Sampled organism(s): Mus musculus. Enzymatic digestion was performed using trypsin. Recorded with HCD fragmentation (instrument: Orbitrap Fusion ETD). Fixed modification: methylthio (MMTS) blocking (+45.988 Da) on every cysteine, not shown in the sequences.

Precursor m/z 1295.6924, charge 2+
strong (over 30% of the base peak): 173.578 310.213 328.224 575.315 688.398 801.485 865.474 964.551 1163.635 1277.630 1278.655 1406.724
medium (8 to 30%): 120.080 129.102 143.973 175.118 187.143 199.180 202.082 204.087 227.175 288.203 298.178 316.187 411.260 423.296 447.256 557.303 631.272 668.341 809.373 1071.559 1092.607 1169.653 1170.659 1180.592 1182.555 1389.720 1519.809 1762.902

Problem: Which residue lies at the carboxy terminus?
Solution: Lysine, i.e. K.

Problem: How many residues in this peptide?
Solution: 23 residues.

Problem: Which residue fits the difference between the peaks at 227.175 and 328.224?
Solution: The observed gap, 101.049, agrees with the residue mass of threonine (T), 101.048.

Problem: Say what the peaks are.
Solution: y4 = 447.256; y5 = 575.315; y6 = 688.398; y7 = 801.485; y8 = 964.551; y9 = 1092.607; y10 = 1163.635; y11 = 1278.655; y12 = 1406.724; y13 = 1519.809; y15 = 1762.902; b2 = 227.175; b3 = 328.224; b10 = 1071.559; y1-H2O = 129.102; y3-NH3 = 316.187; y5-H2O = 557.303; y12-NH3 = 1389.720; b3-H2O = 310.213; b4-H2O = 423.296; a2 = 199.180; int NS = 202.082

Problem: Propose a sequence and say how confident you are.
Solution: IITITGTQDQIQN(+0.98)AQYLLQNSVK 98%

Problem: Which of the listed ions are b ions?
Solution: b2, b3 and b10.

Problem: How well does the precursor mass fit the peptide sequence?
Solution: With a calculated m/z of 1295.6898, the error comes to +2.0 ppm.

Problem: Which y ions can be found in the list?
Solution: y4, y5, y6, y7, y8, y9, y10, y11, y12, y13 and y15.

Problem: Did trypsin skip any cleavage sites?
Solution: No missed sites.